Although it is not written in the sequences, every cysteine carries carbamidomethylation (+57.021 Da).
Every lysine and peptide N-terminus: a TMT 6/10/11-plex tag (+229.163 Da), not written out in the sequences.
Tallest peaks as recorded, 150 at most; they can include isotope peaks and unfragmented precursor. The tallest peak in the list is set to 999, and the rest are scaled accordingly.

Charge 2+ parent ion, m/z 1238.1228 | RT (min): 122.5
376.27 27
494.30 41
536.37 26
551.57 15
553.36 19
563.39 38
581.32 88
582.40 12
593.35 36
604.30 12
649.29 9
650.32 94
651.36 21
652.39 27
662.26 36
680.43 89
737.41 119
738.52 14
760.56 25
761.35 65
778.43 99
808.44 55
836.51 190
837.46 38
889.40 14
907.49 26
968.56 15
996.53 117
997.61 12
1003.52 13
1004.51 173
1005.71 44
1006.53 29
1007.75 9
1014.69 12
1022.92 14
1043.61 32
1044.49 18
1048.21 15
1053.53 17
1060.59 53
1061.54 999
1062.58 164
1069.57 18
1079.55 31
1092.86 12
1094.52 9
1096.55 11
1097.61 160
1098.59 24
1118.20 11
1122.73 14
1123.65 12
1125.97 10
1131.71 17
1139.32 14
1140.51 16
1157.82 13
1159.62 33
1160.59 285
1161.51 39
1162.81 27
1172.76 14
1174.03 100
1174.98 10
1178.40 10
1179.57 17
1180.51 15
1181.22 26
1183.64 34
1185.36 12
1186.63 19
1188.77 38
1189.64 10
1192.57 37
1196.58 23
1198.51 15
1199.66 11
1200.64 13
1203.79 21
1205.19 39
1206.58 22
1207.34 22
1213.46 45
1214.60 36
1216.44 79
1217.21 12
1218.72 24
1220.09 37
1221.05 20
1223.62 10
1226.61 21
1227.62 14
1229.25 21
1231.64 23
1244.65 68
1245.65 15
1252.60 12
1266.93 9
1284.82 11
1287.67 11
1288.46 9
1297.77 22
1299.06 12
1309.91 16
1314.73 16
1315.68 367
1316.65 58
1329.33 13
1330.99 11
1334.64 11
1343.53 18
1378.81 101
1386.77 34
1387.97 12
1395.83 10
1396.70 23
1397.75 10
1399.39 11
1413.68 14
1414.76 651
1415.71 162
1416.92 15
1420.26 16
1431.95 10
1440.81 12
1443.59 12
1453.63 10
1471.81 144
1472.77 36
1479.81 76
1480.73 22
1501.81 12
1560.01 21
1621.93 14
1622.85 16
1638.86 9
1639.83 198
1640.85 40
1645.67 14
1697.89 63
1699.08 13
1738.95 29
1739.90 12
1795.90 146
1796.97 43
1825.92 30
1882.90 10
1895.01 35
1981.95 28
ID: TYSVGVCTFAVGPEQGGCK, 99%
Molecular formula: C102[13C]8H173N25[15N]2O33S2; Monoisotopic mass: 2474.2340 Da; Error: -1.2 ppm; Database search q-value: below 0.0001; From protein: Cation-independent mannose-6-phosphate receptor (IGF2R, P11717); Protein's organism: Homo sapiens; Observed mass: 2474.231 Da
Explained peaks:
y1: 376.27
b2: 494.30
y2: 536.37
b3-H2O: 563.39
b3: 581.32
b3 iso1: 582.40
y3: 593.35
y4: 650.32
y4 iso1: 651.36
a4: 652.39
b4: 680.43
b5: 737.41
b5 iso1: 738.52
y5-NH3: 761.35
y5: 778.43
a6: 808.44
b6: 836.51
b6 iso1: 837.46
y6: 907.49
b7: 996.53
b7 iso1: 997.61
y7: 1004.51
y7 iso1: 1005.71
y8-H2O: 1043.61
y8: 1061.54
y8 iso1: 1062.58
b8-H2O: 1079.55
b8: 1097.61
b8 iso1: 1098.59
y9: 1160.59
y9 iso1: 1161.51
b9-H2O: 1226.61
b9-H2O iso1: 1227.62
parent-H2O^2: 1229.25
y10: 1231.64
b9: 1244.65
b9 iso1: 1245.65
b10-H2O: 1297.77
b10: 1315.68
b10 iso1: 1316.65
y11: 1378.81
a11: 1386.77
b11-H2O: 1396.70
b11-H2O iso1: 1397.75
b11: 1414.76
b11 iso1: 1415.71
b12: 1471.81
b12 iso1: 1472.77
y12: 1479.81
y12 iso1: 1480.73
y13: 1639.83
y13 iso1: 1640.85
b14: 1697.89
b14 iso1: 1699.08
y14: 1738.95
y14 iso1: 1739.90
y15: 1795.90
y15 iso1: 1796.97
b15: 1825.92
y16: 1895.01
y17: 1981.95

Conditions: The sample was obtained from Homo sapiens. Reduction with DTT, chloroacetamide alkylation, trypsin digestion, C18 desalting, TMT10plex labeling, pooled, high-pH reversed-phase fractionation into 8 fractions; nano-LC C18 50 cm, Orbitrap Fusion, multinotch SPS-MS3 quantitation. Peptides were generated by digestion with trypsin. Spectra from Orbitrap Fusion, fragmentation method CID. Fragment tolerance: 0.5 m/z.